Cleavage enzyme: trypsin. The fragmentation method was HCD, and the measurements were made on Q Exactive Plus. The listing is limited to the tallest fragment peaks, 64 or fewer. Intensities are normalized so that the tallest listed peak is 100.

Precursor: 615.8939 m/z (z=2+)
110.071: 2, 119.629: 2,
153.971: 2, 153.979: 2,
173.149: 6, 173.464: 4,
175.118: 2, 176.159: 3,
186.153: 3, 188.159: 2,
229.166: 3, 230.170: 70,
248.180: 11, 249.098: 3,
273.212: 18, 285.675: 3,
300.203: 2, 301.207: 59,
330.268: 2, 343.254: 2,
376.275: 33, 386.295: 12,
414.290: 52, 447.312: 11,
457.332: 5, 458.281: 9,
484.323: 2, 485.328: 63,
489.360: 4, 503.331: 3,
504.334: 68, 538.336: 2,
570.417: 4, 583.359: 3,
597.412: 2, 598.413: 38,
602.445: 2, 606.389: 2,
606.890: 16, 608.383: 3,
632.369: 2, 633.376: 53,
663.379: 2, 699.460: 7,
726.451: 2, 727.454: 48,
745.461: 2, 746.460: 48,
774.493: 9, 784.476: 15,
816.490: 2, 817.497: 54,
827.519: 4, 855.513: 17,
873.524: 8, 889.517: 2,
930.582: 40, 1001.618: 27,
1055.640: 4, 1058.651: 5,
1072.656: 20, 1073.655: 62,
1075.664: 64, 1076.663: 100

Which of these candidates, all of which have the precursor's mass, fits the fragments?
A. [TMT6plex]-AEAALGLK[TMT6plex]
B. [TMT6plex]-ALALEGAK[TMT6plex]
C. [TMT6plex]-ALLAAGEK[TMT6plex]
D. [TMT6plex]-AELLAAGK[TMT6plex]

B - [TMT6plex]-ALALEGAK[TMT6plex]. Matches (b and y ions) = 5 for A, 14 for B, 8 for C and 6 for D.

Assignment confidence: 0.99
Peaks accounted for:
230.17 tag ion
273.21 a1
301.21 b1
376.28 y1
386.30 a2
414.29 b2
447.31 y2
457.33 a3
485.33 b3
504.33 y3
570.42 a4
598.41 b4
606.89 parent-18(2+)
633.38 y4
699.46 a5
727.45 b5
746.46 y5
784.48 b6
817.50 y6
827.52 a7
855.51 b7
930.58 y7